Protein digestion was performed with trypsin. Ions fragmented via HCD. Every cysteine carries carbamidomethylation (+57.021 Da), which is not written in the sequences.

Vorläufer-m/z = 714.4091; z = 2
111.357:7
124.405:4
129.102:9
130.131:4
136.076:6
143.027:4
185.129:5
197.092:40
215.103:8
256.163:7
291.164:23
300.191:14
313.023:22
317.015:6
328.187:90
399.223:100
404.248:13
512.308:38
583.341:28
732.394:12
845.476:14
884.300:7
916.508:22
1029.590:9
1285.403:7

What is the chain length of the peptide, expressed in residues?
Length: 14 residues.

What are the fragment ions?
m/z 129.102: y1-18
m/z 185.129: AL internal
m/z 197.092: b2-18
m/z 215.103: b2
m/z 256.163: ALA internal
m/z 291.164: y3
m/z 300.191: a3
m/z 328.187: b3
m/z 399.223: b4
m/z 404.248: y4
m/z 512.308: b5
m/z 583.341: b6
m/z 732.394: y7
m/z 845.476: y8
m/z 916.508: y9
m/z 1029.590: y10

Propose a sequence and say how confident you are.
[Acetyl]-TALALAIAQELGSK 0.99

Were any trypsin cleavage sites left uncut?
No.

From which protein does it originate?
RuvB-like 1 (RUVBL1, Q9Y265), residues 77 to 90.

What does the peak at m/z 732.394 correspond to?
The ion observed at m/z 732.394 is y7. It represents the last 7 residues (AQELGSK), charge 1+.

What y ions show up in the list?
y3, y4, y7, y8, y9 and y10.